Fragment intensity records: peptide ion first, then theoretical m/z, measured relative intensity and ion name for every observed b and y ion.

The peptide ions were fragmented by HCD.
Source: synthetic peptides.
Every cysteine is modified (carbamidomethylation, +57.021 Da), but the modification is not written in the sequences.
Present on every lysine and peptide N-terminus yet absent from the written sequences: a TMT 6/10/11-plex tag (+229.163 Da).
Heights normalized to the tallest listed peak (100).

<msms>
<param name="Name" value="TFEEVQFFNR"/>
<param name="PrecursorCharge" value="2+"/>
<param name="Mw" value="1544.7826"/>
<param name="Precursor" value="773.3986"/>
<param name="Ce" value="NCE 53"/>
<productMz>175.119 289.162 331.218 436.230 478.286 583.299 607.329 711.357 736.371 810.426 835.440</productMz>
<intensity>100.0 12.2 87.8 5.4 45.9 4.1 87.8 1.4 85.2 2.7 8.1</intensity>
<label>"y1" "y2" "b1" "y3" "b2" "y4" "b3" "y5" "b4" "y6" "b5"</label>
</msms>

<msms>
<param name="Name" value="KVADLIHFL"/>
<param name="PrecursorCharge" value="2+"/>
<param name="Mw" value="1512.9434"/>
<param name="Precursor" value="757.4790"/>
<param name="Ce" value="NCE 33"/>
<productMz>279.170 416.229 436.784 493.326 529.313 549.868 587.428 618.397 642.397 686.497 691.932 872.561 985.645 1098.729 1235.788</productMz>
<intensity>5.0 33.0 20.0 27.0 2.0 61.0 5.0 100.0 3.0 2.0 27.0 18.0 15.0 34.0 1.0</intensity>
<label>"y2" "y3" "b4(2+)" "b5(2+)" "y4" "b6(2+)" "b1" "b7(2+)" "y5" "b2" "b8(2+)" "b4" "b5" "b6" "b7"</label>
</msms>

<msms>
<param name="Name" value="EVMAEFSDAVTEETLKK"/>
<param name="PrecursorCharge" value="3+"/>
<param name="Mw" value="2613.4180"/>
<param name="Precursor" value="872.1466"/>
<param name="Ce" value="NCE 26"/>
<productMz>359.213 367.270 376.276 423.812 458.281 474.336 538.858 589.322 603.379 653.903 660.359 733.534 738.956 789.401 839.985 846.618 913.519 936.470 947.665 978.041 1013.559 1023.502 1079.079 1120.082 1128.614 1138.529 1205.751 1308.634</productMz>
<intensity>36.0 8.0 56.0 7.0 30.0 39.0 30.0 26.0 11.0 32.0 19.0 20.0 100.0 44.0 35.0 15.0 38.0 16.0 16.0 21.0 32.0 7.0 36.0 46.0 37.0 34.0 11.0 11.0</intensity>
<label>"b1" "y2(2+)" "y1" "y3(2+)" "b2" "y4(2+)" "y5(2+)" "b3" "y6(2+)" "y7(2+)" "b4" "y2" "y9(2+)" "b5" "y11(2+)" "y3" "y12(2+)" "b6" "y4" "y13(2+)" "y14(2+)" "b7" "y15(2+)" "b16(2+)" "y16(2+)" "b8" "y6" "b10"</label>
</msms>

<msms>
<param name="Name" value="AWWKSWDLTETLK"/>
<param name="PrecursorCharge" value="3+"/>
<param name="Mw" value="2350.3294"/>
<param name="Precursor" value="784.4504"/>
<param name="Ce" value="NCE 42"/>
<productMz>301.207 376.276 487.287 489.360 515.816 559.332 590.407 652.371 661.364 673.366 709.885 719.450 766.427 816.951 820.498 839.993 881.472 933.032 933.582 1026.072 1030.624 1048.609 1234.688 1321.720 1418.762</productMz>
<intensity>93.0 100.0 61.0 32.0 21.0 16.0 36.0 8.0 3.0 23.0 84.0 22.0 9.0 6.0 20.0 3.0 8.0 5.0 22.0 3.0 6.0 9.0 3.0 6.0 5.0</intensity>
<label>"b1" "y1" "b2" "y2" "b4(2+)" "b5(2+)" "y3" "b6(2+)" "y9(2+)" "b3" "b7(2+)" "y4" "b8(2+)" "b9(2+)" "y5" "y10(2+)" "b10(2+)" "y11(2+)" "y6" "y12(2+)" "b4" "y7" "y8" "y9" "b7"</label>
</msms>

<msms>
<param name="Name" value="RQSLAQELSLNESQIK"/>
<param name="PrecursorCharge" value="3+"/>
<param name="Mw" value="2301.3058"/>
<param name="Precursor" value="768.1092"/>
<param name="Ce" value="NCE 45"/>
<productMz>193.639 257.669 301.185 357.727 376.276 386.271 393.245 457.274 489.360 514.330 521.796 578.338 617.418 621.854 678.396 704.450 714.446 735.417 785.483 833.493 843.455 913.542 947.536 1042.584 1060.620 1147.652 1155.668 1242.700 1469.827</productMz>
<intensity>3.0 3.0 13.0 12.0 100.0 17.0 20.0 69.0 49.0 2.0 89.0 21.0 12.0 14.0 2.0 26.0 15.0 3.0 30.0 8.0 3.0 22.0 8.0 34.0 3.0 2.0 4.0 4.0 1.0</intensity>
<label>"b1(2+)" "b2(2+)" "b3(2+)" "b4(2+)" "y1" "b1" "b5(2+)" "b6(2+)" "y2" "b2" "b7(2+)" "b8(2+)" "y3" "b9(2+)" "b10(2+)" "y4" "b4" "b11(2+)" "b5" "y5" "b13(2+)" "b6" "y6" "b7" "y7" "y8" "b8" "b9" "b11"</label>
</msms>

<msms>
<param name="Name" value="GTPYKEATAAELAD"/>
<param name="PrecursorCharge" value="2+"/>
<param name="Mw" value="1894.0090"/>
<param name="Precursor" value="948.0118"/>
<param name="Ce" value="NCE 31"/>
<productMz>205.082 287.192 318.166 388.239 603.350 648.355 653.874 689.393 724.911 789.432 845.974 881.493 1134.656 1205.693 1377.778 1507.784</productMz>
<intensity>1.0 2.0 1.0 10.0 8.0 1.0 14.0 23.0 33.0 100.0 62.0 37.0 1.0 2.0 1.0 2.0</intensity>
<label>"y2" "b1" "y3" "b2" "b7(2+)" "b4" "b8(2+)" "b9(2+)" "b10(2+)" "b11(2+)" "b12(2+)" "b13(2+)" "b6" "b7" "b9" "y12"</label>
</msms>

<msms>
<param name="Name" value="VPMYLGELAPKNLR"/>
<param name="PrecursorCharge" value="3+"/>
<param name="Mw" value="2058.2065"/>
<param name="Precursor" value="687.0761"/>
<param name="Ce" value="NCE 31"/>
<productMz>175.119 288.203 329.239 426.291 428.782 464.301 520.843 557.332 585.364 613.875 670.417 720.395 751.948 817.469 833.479 856.557 865.995 886.513 890.501 927.594 943.055 1019.543 1040.678 1132.627 1203.665 1226.742</productMz>
<intensity>12.0 4.0 72.0 1.0 7.0 6.0 21.0 7.0 2.0 7.0 5.0 11.0 6.0 3.0 5.0 14.0 100.0 3.0 3.0 5.0 4.0 9.0 3.0 3.0 2.0 4.0</intensity>
<label>"y1" "y2" "b1" "b2" "y5(2+)" "y6(2+)" "y7(2+)" "b3" "y8(2+)" "y9(2+)" "y10(2+)" "b4" "y11(2+)" "y12(2+)" "b5" "y5" "y13(2+)" "b12(2+)" "b6" "y6" "b13(2+)" "b7" "y7" "b8" "b9" "y9"</label>
</msms>

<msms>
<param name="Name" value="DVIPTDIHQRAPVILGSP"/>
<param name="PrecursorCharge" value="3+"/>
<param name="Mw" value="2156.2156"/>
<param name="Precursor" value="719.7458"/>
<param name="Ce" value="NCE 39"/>
<productMz>116.071 203.103 345.197 444.266 557.350 560.814 624.843 702.893 738.412 755.450 786.938 836.473 870.477 893.015 949.557 978.067 983.561 1037.610 1120.620</productMz>
<intensity>100.0 28.0 46.0 64.0 76.0 4.0 5.0 16.0 23.0 2.0 12.0 62.0 37.0 22.0 3.0 4.0 7.0 2.0 2.0</intensity>
<label>"y1" "y2" "b1" "b2" "b3" "b8(2+)" "b9(2+)" "b10(2+)" "b11(2+)" "b5" "b12(2+)" "b13(2+)" "b6" "b14(2+)" "b15(2+)" "b16(2+)" "b7" "y10" "b8"</label>
</msms>

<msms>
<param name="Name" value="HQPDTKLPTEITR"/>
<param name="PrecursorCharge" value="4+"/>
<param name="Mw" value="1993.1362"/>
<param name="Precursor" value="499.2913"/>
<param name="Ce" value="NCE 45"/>
<productMz>175.119 184.118 248.147 276.167 296.674 354.187 358.701 367.229 389.251 404.711 495.288 518.293 583.340 593.871 619.341 639.882 644.395 688.409 701.909 707.367 716.394 750.435 808.415 829.478</productMz>
<intensity>31.0 15.0 15.0 7.0 2.0 10.0 2.0 100.0 17.0 1.0 42.0 13.0 7.0 2.0 26.0 1.0 9.0 1.0 2.0 5.0 51.0 3.0 3.0 5.0</intensity>
<label>"y1" "b1(2+)" "b2(2+)" "y2" "b3(2+)" "b4(2+)" "y6(2+)" "b1" "y3" "b5(2+)" "b2" "y4" "b6(2+)" "y8(2+)" "y5" "b7(2+)" "y9(2+)" "b8(2+)" "y10(2+)" "b4" "y6" "y11(2+)" "b5" "y7"</label>
</msms>

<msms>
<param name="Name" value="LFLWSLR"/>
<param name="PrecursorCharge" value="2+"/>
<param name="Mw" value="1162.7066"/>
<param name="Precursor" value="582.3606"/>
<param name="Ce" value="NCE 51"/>
<productMz>175.119 288.203 343.254 375.235 490.323 561.314 603.407 674.398 789.486 821.467</productMz>
<intensity>73.0 9.0 86.0 8.0 100.0 7.0 36.0 4.0 2.0 3.0</intensity>
<label>"y1" "y2" "b1" "y3" "b2" "y4" "b3" "y5" "b4" "y6"</label>
</msms>

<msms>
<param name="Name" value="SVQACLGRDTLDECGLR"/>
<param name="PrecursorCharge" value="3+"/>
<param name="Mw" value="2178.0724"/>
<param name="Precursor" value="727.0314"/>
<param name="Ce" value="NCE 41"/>
<productMz>175.119 288.203 317.202 345.224 416.271 505.255 544.329 551.305 608.819 615.366 617.796 634.298 646.307 659.343 702.849 715.885 749.325 773.398 775.397 782.864 818.383 837.920 862.409 882.412 888.481 917.935 931.946 945.503 946.446 963.456 1002.988 1078.483</productMz>
<intensity>92.0 6.0 45.0 16.0 45.0 48.0 67.0 10.0 25.0 59.0 3.0 100.0 4.0 14.0 5.0 14.0 24.0 75.0 37.0 2.0 5.0 15.0 15.0 2.0 9.0 6.0 4.0 7.0 13.0 26.0 6.0 17.0</intensity>
<label>"y1" "y2" "b1" "y3" "b2" "y4" "b3" "b8(2+)" "b9(2+)" "b4" "y10(2+)" "y5" "y11(2+)" "b10(2+)" "y12(2+)" "b11(2+)" "y6" "b12(2+)" "b5" "y13(2+)" "y14(2+)" "b13(2+)" "y7" "y15(2+)" "b6" "b14(2+)" "y16(2+)" "b7" "b15(2+)" "y8" "b16(2+)" "y9"</label>
</msms>

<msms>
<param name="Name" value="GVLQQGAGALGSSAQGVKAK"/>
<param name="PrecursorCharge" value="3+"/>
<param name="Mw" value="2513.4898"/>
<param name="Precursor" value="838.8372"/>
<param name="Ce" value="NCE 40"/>
<productMz>287.192 376.276 386.260 402.789 447.313 452.323 480.834 499.344 544.863 580.382 623.898 627.403 667.414 695.925 752.467 755.461 787.985 804.571 812.483 816.496 852.014 880.525 883.520 903.639 940.541 944.554 960.661 1011.578 1034.599 1088.719 1124.662 1159.756 1181.684 1246.788 1268.716 1333.820 1355.748 1390.842 1503.926 1611.865 1631.984 1710.934</productMz>
<intensity>46.0 43.0 100.0 10.0 38.0 6.0 22.0 87.0 16.0 11.0 9.0 78.0 11.0 26.0 19.0 42.0 5.0 50.0 42.0 12.0 5.0 14.0 31.0 9.0 38.0 15.0 48.0 52.0 8.0 16.0 26.0 14.0 11.0 17.0 7.0 12.0 5.0 28.0 7.0 4.0 6.0 4.0</intensity>
<label>"b1" "y1" "b2" "y3(2+)" "y2" "y4(2+)" "y5(2+)" "b3" "y6(2+)" "y7(2+)" "y8(2+)" "b4" "y9(2+)" "y10(2+)" "y11(2+)" "b5" "y12(2+)" "y3" "b6" "y13(2+)" "y14(2+)" "y15(2+)" "b7" "y4" "b8" "y16(2+)" "y5" "b9" "b18(2+)" "y6" "b10" "y7" "b11" "y8" "b12" "y9" "b13" "y10" "y11" "b16" "y13" "b17"</label>
</msms>